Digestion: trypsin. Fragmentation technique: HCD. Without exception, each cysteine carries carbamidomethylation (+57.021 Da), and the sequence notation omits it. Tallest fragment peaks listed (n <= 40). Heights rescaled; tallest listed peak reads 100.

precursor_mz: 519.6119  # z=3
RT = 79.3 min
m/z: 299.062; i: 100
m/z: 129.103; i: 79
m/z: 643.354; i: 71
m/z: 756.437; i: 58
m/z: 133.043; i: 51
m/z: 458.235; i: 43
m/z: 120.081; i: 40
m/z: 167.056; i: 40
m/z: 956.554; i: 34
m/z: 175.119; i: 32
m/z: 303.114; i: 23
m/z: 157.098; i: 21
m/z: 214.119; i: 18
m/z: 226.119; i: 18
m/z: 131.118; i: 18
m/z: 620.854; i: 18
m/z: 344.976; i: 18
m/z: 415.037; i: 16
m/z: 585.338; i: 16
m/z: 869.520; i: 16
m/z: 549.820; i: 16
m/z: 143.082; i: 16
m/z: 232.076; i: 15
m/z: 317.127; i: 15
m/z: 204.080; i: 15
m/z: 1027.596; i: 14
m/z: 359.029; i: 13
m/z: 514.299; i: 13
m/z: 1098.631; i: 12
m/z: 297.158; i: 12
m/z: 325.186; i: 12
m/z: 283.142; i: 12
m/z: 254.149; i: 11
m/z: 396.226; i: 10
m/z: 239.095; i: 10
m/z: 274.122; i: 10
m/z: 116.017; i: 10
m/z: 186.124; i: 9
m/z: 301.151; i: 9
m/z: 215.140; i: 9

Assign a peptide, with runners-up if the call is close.
  [Carbamyl]-LCAAAASILGKPADR	secure

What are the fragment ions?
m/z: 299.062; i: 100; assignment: unknown
m/z: 129.103; i: 79; assignment: a1
m/z: 643.354; i: 71; assignment: y6
m/z: 756.437; i: 58; assignment: y7
m/z: 133.043; i: 51; assignment: Imm-C(cam)
m/z: 458.235; i: 43; assignment: y4
m/z: 120.081; i: 40; assignment: unknown
m/z: 167.056; i: 40; assignment: unknown
m/z: 956.554; i: 34; assignment: y9
m/z: 175.119; i: 32; assignment: y1
m/z: 303.114; i: 23; assignment: internal CAA
m/z: 157.098; i: 21; assignment: b1
m/z: 214.119; i: 18; assignment: internal AAA
m/z: 226.119; i: 18; assignment: unknown
m/z: 131.118; i: 18; assignment: unknown
m/z: 620.854; i: 18; assignment: y13++
m/z: 344.976; i: 18; assignment: unknown
m/z: 415.037; i: 16; assignment: unknown
m/z: 585.338; i: 16; assignment: y12++
m/z: 869.520; i: 16; assignment: y8
m/z: 549.820; i: 16; assignment: y11++
m/z: 143.082; i: 16; assignment: internal AA
m/z: 232.076; i: 15; assignment: internal CA
m/z: 317.127; i: 15; assignment: b2
m/z: 204.080; i: 15; assignment: internal CA-CO
m/z: 1027.596; i: 14; assignment: y10
m/z: 359.029; i: 13; assignment: unknown
m/z: 514.299; i: 13; assignment: y10++
m/z: 1098.631; i: 12; assignment: y11
m/z: 297.158; i: 12; assignment: unknown
m/z: 325.186; i: 12; assignment: unknown
m/z: 283.142; i: 12; assignment: unknown
m/z: 254.149; i: 11; assignment: unknown
m/z: 396.226; i: 10; assignment: unknown
m/z: 239.095; i: 10; assignment: unknown
m/z: 274.122; i: 10; assignment: unknown
m/z: 116.017; i: 10; assignment: unknown
m/z: 186.124; i: 9; assignment: internal GK
m/z: 301.151; i: 9; assignment: internal AAAS
m/z: 215.140; i: 9; assignment: unknown